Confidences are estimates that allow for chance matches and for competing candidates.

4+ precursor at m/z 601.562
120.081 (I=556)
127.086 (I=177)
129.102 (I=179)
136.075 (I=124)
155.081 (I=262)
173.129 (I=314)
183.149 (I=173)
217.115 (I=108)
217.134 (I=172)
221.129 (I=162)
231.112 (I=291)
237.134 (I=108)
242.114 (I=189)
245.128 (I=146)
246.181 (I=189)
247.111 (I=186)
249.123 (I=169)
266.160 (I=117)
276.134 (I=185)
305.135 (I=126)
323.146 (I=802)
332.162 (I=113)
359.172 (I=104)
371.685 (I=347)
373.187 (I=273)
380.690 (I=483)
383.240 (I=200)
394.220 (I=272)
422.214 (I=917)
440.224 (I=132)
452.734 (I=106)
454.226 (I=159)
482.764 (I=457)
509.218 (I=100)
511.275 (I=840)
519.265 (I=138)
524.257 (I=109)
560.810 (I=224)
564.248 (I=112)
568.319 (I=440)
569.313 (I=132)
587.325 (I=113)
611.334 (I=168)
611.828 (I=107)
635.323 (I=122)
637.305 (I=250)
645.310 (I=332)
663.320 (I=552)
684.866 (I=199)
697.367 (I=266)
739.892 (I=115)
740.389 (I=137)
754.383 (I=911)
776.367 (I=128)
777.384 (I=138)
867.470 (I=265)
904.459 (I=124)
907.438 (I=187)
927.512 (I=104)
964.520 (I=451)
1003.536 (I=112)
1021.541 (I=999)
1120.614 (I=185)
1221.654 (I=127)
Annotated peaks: 1021.54 = y11, 422.21 = b4, 754.38 = y8, 511.28 = y11 2+, 323.15 = b3, 120.08 = imm(F), 663.32 = b7, 380.69 = b8 2+, 482.76 = y10 2+, 964.52 = y10, 568.32 = y6, 371.69 = b8-H2O 2+, 645.31 = b7-H2O, 231.11 = int. FT-H2O, 373.19 = int. PFQ, 394.22 = a4, 697.37 = y7, 867.47 = y9, 155.08 = int. PG, 560.81 = y12 2+, 383.24 = y3, 684.87 = y14 2+, 246.18 = y2, 242.11 = int. PGS, 907.44 = b9, 1120.61 = y12, 276.13 = int. FQ, 127.09 = int. PG-CO, 217.13 = int. PF-CO, 249.12 = int. FT, 611.33 = y13 2+, 221.13 = int. FT-CO, 454.23 = b9 2+, 245.13 = int. PF, 519.27 = b5, 740.39 = y15-NH3 2+, 1221.65 = y13, 305.14 = b3-H2O, 635.32 = a7, 266.16 = int. HK, 739.89 = y15-H2O 2+, 332.16 = b7 2+, 1003.54 = y11-H2O, 237.13 = int. HV
First choice: GQHVPGSPFQFTVGPLGEGGAHKV
Confidence: 0.99
PTMs: none
Formula: C109H163N31O31
Calculated mass: 2402.2131 Da
Matched intensity: 83%
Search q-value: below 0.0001
Residues the ladder does not order: G1-H3, G6-S7, G19-A21, K23-V24

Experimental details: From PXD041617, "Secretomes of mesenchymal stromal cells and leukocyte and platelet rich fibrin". Sampled organism(s): Homo sapiens. Sample conditions: material: L-PRF conditioned medium; extract: conditioned medium, 3 kDa ultrafiltration. Protease used: trypsin. Acquisition details: instrument LTQ Orbitrap Elite, fragmentation HCD.